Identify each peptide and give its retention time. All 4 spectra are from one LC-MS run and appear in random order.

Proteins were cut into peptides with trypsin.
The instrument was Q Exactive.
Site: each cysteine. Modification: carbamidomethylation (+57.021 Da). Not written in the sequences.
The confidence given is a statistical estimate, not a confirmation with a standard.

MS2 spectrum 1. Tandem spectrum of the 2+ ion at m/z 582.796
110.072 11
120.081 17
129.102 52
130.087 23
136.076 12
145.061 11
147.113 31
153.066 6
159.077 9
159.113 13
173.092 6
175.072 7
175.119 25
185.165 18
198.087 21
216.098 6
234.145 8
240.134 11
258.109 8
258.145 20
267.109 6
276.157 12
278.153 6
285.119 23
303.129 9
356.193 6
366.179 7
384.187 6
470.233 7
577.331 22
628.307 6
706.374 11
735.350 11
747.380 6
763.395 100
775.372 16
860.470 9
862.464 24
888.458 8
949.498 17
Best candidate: SAGSVGKSAGSEK
Assignment confidence: 0.99
Fragment ions: 129.102 -> y1-H2O; 130.087 -> y1-NH3; 145.061 -> int GS; 147.113 -> y1; 159.077 -> b2; 198.087 -> b3-H2O; 216.098 -> b3; 258.145 -> y2-H2O; 276.157 -> y2; 285.119 -> b4-H2O; 303.129 -> b4; 384.187 -> b5-H2O; 706.374 -> y7; 763.395 -> y8; 862.464 -> y9; 949.498 -> y10
Retention time: 10.6 min

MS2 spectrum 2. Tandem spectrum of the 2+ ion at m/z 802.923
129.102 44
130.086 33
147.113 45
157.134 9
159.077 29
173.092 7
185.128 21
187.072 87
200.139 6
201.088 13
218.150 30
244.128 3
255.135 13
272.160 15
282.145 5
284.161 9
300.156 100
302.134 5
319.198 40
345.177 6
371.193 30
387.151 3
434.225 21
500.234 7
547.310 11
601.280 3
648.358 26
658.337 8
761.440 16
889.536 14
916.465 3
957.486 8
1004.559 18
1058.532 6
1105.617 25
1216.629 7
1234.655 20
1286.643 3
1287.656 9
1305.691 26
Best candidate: DALAETDKITLDTAK
Assignment confidence: 0.99
Fragment ions: 129.102 -> y1-H2O; 130.086 -> y1-NH3; 147.113 -> y1; 157.134 -> int AL-CO; 159.077 -> a2; 173.092 -> int TA; 185.128 -> int AL; 187.072 -> b2; 200.139 -> y2-H2O; 201.088 -> int AE; 218.150 -> y2; 244.128 -> int DK; 272.160 -> a3; 282.145 -> b3-H2O; 300.156 -> b3; 302.134 -> int AET; 319.198 -> y3; 345.177 -> int TDK; 371.193 -> b4; 434.225 -> y4; 500.234 -> b5; 547.310 -> y5; 601.280 -> b6; 648.358 -> y6; 761.440 -> y7; 889.536 -> y8; 957.486 -> b9; 1004.559 -> y9; 1058.532 -> b10; 1105.617 -> y10; 1234.655 -> y11; 1286.643 -> b12; 1305.691 -> y12
Retention time: 20.5 min

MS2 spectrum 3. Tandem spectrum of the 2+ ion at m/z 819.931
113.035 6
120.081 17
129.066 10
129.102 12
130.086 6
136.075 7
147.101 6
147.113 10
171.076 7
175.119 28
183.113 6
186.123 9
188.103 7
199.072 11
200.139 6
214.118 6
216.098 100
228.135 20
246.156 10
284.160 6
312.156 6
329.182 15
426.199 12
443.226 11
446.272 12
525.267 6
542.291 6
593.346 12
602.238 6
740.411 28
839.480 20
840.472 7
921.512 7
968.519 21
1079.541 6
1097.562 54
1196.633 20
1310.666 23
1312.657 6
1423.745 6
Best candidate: TNLNVEEVFFSIAR
Assignment confidence: 0.99
Fragment ions: 120.081 -> immonium F; 175.119 -> y1; 186.123 -> int NV-CO; 188.103 -> a2; 199.072 -> b2-NH3; 200.139 -> int NL-CO; 214.118 -> int NV; 216.098 -> b2; 228.135 -> int NL; 246.156 -> y2; 312.156 -> b3-NH3; 329.182 -> b3; 426.199 -> b4-NH3; 443.226 -> b4; 446.272 -> y4; 525.267 -> b5-NH3; 542.291 -> b5; 593.346 -> y5; 740.411 -> y6; 839.480 -> y7; 968.519 -> y8; 1097.562 -> y9; 1196.633 -> y10; 1310.666 -> y11; 1423.745 -> y12
Retention time: 38.4 min

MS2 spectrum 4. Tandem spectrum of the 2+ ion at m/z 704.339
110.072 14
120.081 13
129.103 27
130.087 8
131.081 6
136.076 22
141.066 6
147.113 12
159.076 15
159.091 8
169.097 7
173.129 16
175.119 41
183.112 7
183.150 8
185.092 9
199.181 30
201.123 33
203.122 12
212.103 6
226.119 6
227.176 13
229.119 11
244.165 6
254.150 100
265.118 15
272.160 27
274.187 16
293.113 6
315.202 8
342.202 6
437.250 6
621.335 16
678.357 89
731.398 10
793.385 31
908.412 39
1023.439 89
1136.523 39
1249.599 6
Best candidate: ASLLDDDGPSYVR
Assignment confidence: 0.99
Fragment ions: 131.081 -> a2; 136.076 -> immonium Y; 141.066 -> b2-H2O; 159.076 -> b2; 173.129 -> int SL-CO; 175.119 -> y1; 183.112 -> int SL-H2O; 185.092 -> int PS; 199.181 -> int LL-CO; 201.123 -> int SL; 227.176 -> int LL; 229.119 -> int LD; 244.165 -> a3; 254.150 -> b3-H2O; 272.160 -> b3; 274.187 -> y2; 342.202 -> int LLD; 437.250 -> y3; 621.335 -> y5; 678.357 -> y6; 793.385 -> y7; 908.412 -> y8; 1023.439 -> y9; 1136.523 -> y10; 1249.599 -> y11
Retention time: 22.5 min